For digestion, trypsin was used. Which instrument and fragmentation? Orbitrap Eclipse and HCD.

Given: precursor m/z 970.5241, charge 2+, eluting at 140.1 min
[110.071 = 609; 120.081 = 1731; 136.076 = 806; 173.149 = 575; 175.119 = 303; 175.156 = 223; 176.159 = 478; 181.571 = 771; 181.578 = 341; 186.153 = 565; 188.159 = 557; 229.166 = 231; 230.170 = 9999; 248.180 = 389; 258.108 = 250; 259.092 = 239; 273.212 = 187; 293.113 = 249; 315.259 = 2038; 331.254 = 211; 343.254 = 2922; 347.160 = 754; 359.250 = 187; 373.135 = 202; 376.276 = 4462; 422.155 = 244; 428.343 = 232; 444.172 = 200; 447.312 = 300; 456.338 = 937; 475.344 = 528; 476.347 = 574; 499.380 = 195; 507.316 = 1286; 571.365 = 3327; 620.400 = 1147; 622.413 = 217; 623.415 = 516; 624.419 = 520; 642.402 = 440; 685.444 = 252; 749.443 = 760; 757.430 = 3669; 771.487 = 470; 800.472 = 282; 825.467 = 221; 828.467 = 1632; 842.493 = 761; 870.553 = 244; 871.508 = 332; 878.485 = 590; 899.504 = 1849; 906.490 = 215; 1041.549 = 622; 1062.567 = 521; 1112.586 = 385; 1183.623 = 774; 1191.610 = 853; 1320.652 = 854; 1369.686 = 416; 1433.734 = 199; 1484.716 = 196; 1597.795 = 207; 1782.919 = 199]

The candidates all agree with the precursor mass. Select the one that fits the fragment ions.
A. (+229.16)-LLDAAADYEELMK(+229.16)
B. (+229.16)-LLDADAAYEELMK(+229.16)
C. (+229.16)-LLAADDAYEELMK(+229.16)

The answer is B, (+229.16)-LLDADAAYEELMK(+229.16). The counts of b and y ions that match are 18 for A, 22 for B and 17 for C.

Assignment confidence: 99%
Peak identities: 136.076 (imm. Y) | 230.170 (tag ion) | 258.108 (internal ADA) | 259.092 (internal EE) | 293.113 (internal YE) | 315.259 (a1) | 343.254 (b1) | 359.250 (y1-NH3) | 373.135 (internal DADA) | 376.276 (y1) | 422.155 (internal YEE) | 428.343 (a2) | 456.338 (b2) | 507.316 (y2) | 571.365 (b3) | 620.400 (y3) | 642.402 (b4) | 749.443 (y4) | 757.430 (b5) | 800.472 (a6) | 828.467 (b6) | 871.508 (a7) | 878.485 (y5) | 899.504 (b7) | 1041.549 (y6) | 1062.567 (b8) | 1112.586 (y7) | 1183.623 (y8) | 1191.610 (b9) | 1320.652 (b10) | 1369.686 (y10) | 1433.734 (b11) | 1484.716 (y11) | 1597.795 (y12)